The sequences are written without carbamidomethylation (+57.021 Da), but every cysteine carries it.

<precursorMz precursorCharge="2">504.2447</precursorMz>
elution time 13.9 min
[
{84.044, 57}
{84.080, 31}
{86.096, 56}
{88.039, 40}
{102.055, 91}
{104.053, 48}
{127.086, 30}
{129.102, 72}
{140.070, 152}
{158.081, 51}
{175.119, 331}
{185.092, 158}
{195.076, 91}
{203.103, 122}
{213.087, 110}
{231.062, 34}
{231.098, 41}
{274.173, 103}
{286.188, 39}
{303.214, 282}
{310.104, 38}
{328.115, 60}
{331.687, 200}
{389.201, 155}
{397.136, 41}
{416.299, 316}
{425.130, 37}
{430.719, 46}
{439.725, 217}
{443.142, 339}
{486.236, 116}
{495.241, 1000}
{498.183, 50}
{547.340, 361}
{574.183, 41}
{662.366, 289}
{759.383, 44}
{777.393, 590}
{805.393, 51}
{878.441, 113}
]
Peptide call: ETDDMIKR - 0.99
PTMs: none; Chemical formula: C40H70N12O16S; Theoretical neutral mass: 1006.4753 Da; Precursor mass error: -0.5 ppm; Explained intensity: 85%; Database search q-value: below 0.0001; Protein's organism: Toxoplasma gondii; Measured neutral mass: 1006.475 Da
Explained peaks: y(1) = 175.12; y(2) = 303.21; y(3) = 416.30; y(4) = 547.34; y(4)(2+) = 274.17; y(5) = 662.37; y(5)(2+) = 331.69; y(6) = 777.39; y(6)(2+) = 389.20; y(7) = 878.44; y(7)(2+) = 439.73; b(2) = 231.10; y(2)-NH3 = 286.19; y(6)-H2O = 759.38; y(7)-H2O(2+) = 430.72; b(2)-H2O = 213.09; b(3)-H2O = 328.12; b(4)-H2O = 443.14; b(5)-H2O = 574.18; a(1) = 102.06; a(2) = 203.10; precursor-H2O(2+) = 495.24; internal-DD = 231.06; immonium E-H2O = 84.04; immonium K-NH3 = 84.08; immonium L/I = 86.10; immonium D = 88.04; immonium M = 104.05

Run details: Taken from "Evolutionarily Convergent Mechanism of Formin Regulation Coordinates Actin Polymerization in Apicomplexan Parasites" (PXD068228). Sample source (organism): Toxoplasma gondii ME49. Sample details: strain: ME49; extract: in-gel tryptic digest. The proteins underwent trypsin digestion. Spectra from Orbitrap Eclipse.